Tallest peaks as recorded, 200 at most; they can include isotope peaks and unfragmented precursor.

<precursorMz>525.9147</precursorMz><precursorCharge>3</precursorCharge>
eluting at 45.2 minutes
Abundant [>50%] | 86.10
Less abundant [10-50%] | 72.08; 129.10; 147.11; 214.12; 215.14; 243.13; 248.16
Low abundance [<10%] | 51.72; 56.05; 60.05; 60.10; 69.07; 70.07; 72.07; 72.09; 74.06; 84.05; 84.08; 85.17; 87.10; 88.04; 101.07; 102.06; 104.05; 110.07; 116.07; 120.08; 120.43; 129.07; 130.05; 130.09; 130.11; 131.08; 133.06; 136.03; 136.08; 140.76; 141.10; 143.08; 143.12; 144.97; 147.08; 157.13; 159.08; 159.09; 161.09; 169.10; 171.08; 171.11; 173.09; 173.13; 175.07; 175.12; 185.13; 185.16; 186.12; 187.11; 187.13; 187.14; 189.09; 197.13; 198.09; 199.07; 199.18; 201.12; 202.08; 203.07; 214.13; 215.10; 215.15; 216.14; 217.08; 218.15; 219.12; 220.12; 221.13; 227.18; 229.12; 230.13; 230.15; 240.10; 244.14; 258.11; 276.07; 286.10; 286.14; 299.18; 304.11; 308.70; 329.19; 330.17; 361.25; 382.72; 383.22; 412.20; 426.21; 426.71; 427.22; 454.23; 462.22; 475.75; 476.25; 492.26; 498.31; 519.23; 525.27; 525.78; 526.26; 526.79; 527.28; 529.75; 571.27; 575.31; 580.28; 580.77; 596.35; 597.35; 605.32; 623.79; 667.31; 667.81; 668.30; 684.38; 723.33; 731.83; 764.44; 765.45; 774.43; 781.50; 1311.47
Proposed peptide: IESSTGSDDWHITK (prob. 0.99)
PTMs: none; Formula: C67H102N18O26; Calculated monoisotopic mass: 1574.7213 Da; Precursor error: +0.6 ppm; Matched intensity: 57%; Cleavages seen: 10 of 13; Protein match: Aminopeptidase 2 (CNAG_04009, J9VLP9); Protein positions: 317-330; Species: Cryptococcus neoformans; Observed mass: 1574.722 Da
Ion assignments:
60.05	imm S
74.06	y1^2
84.05	imm E-H2O
84.08	imm K-NH3
86.10	imm L/I
87.10	imm L/I+i
88.04	imm D
102.06	imm E
110.07	imm H
116.07	y2-NH3^2
129.10	y1-H2O
130.09	y1-NH3
130.11	y1-H2O+i
131.08	internal-TG-CO
147.08	internal-SS-CO
147.11	y1
159.08	internal-TG
159.09	imm W
161.09	internal-ST-CO
171.08	internal-ST-H2O
175.07	internal-SS
189.09	internal-ST
199.07	internal-ES-H2O
203.07	internal-SD
215.14	a2
216.14	a2+i
217.08	internal-ES
230.15	y2-H2O
243.13	b2
244.14	b2+i
248.16	y2
286.10	internal-ESS-H2O
304.11	internal-ESS
330.17	b3
361.25	y3
498.31	y4
529.75	y9^2
571.27	y10-H2O^2
580.28	y10^2
580.77	y10^2+i
623.79	y11^2
667.31	y12^2
667.81	y12^2+i
668.30	y12^2+2i
684.38	y5
731.83	y13^2

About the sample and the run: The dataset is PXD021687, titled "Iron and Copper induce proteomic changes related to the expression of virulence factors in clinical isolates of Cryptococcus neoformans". Origin (species): Cryptococcus neoformans VNI. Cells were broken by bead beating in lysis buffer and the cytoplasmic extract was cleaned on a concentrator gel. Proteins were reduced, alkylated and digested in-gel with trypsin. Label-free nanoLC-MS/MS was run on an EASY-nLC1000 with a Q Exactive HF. Experimental condition: strain: clinical isolate 2807 (VNI); material: cytoplasmic protein extract of yeast cells; medium: minimal medium. Digestion enzyme: trypsin. Run on Q Exactive HF.